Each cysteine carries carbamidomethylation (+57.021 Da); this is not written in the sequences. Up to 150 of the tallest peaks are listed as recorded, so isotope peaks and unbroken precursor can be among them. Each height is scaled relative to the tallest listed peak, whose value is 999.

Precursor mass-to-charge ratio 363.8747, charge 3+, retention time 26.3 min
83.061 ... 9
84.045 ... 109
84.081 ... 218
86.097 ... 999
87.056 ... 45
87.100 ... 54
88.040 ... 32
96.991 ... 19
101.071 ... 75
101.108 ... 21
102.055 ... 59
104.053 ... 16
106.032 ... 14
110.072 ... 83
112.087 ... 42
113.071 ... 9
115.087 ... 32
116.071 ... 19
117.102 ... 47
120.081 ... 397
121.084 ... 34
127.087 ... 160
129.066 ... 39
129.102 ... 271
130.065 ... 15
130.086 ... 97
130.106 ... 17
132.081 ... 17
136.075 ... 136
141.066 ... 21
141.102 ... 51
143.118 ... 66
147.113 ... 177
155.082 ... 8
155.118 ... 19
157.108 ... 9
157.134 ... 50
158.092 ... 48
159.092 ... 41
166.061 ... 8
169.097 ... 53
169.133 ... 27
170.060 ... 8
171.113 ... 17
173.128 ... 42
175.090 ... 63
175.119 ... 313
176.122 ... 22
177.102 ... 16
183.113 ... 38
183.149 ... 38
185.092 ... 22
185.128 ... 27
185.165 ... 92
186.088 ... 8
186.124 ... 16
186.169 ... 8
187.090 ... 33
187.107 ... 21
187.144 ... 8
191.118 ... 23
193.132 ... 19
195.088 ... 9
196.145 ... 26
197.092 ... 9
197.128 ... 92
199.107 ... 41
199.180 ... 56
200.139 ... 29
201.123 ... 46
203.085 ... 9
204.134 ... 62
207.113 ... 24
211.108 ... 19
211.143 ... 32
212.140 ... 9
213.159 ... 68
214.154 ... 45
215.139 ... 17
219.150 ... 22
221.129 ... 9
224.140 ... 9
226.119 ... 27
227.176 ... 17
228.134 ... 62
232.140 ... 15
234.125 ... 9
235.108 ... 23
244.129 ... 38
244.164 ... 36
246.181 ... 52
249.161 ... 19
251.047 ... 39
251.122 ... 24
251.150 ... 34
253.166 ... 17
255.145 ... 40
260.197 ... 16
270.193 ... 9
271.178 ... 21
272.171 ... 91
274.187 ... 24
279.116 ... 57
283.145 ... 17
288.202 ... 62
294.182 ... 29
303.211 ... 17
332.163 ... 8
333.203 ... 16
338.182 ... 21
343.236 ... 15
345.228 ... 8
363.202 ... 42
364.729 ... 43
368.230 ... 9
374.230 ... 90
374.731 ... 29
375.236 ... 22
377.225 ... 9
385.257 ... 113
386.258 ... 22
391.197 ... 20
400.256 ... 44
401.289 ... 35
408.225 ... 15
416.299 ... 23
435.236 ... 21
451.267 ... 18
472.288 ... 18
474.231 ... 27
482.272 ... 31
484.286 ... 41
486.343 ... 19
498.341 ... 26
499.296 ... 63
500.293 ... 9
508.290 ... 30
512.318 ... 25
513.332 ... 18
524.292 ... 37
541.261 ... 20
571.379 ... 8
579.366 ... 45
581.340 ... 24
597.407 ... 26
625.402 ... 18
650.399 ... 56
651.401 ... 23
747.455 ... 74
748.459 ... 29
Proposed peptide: KDFTVNLPR
Match confidence: confident, 99%
Elemental formula: C49H80N14O14 | Error: +4.1 ppm | Source protein: 4-galactosyl-N-acetylglucosaminide 3-alpha-L-fucosyltransferase 9 (FUT9, Q9Y231) | Organism: Homo sapiens | Observed mass: 1088.602 Da
Peaks accounted for: 84.081 [imm(K-NH3)]; 86.097 [imm(L/I)]; 87.056 [imm(N)]; 87.100 [imm(L/I) isotope]; 88.040 [imm(D)]; 101.108 [a1]; 112.087 [imm(R-NH3)]; 120.081 [imm(F)]; 121.084 [imm(F) isotope]; 157.108 [y1-H2O]; 158.092 [y1-NH3]; 175.119 [y1]; 176.122 [y1 isotope]; 193.132 [y3^2+]; 226.119 [b2-H2O]; 244.129 [b2]; 255.145 [y2-NH3]; 272.171 [y2]; 368.230 [y3-NH3]; 385.257 [y3]; 386.258 [y3 isotope]; 391.197 [b3]; 474.231 [b4-H2O]; 482.272 [y4-NH3]; 499.296 [y4]; 581.340 [y5-NH3]

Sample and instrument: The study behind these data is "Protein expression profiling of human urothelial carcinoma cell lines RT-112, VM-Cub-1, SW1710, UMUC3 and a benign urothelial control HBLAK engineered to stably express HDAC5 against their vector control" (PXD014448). The sample originates from Homo sapiens. The study examines how stable lentiviral overexpression of HDAC5 changes the proteome of four urothelial carcinoma cell lines (RT112, VM-Cub-1, SW1710, UM-UC-3), each compared with its vector-only control. A benign immortalized urothelial cell line (HBLAK) with vector only was included as a non-cancerous reference. Experimental condition: strain: SW1710; material: cultured cells; genotype: empty vector control; health: urothelial carcinoma; medium: DMEM GlutaMAX with 10% fetal calf serum. Peptides were generated by digestion with trypsin. Acquisition: HCD on Q Exactive.